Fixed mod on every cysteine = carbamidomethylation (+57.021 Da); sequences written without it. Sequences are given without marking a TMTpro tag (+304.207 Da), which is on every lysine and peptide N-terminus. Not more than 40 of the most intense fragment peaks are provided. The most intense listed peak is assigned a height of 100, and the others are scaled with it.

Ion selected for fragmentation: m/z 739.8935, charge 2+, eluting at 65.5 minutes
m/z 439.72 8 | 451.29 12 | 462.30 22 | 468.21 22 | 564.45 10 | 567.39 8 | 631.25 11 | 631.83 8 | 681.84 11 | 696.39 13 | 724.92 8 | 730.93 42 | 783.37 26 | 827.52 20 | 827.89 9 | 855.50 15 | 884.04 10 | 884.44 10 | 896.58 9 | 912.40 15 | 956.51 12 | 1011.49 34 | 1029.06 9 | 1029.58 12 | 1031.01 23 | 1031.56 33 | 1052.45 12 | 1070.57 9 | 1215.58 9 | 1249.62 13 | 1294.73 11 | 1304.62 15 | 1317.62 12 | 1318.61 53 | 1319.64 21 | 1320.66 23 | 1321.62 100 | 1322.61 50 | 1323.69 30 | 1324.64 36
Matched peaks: 912.40 y8, 1011.49 y9, 468.21 b1, 567.39 b2, 896.58 b5, 1070.57 b7, 1304.62 b9, 439.72 b5-18^2, 1052.45 b7-18, 1215.58 b8-18, 696.39 b3 or y6, 783.37 y7 or b4, 730.93 prec-18^2
Peptide candidates:
- YVESLSSYAR	99%
Theoretical neutral mass: 1477.7737 Da | Intensity explained: 27% | Backbone bonds with an ion: 5 of 9 | Source protein: UvrABC system protein A (uvrA, A0A291Q5X3) | Protein's organism: Streptomyces formicae | Observed mass: 1477.772 Da

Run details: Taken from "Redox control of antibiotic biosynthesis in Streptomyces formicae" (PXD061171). The sample was sourced from Streptomyces formicae. Experimental condition: material: whole-cell biomass; medium: SFM agar; time: 5 days growth. Digest: trypsin. The instrument was Orbitrap Eclipse, and the fragmentation method was CID. Low-resolution MS/MS; allow 0.5 m/z on fragment masses.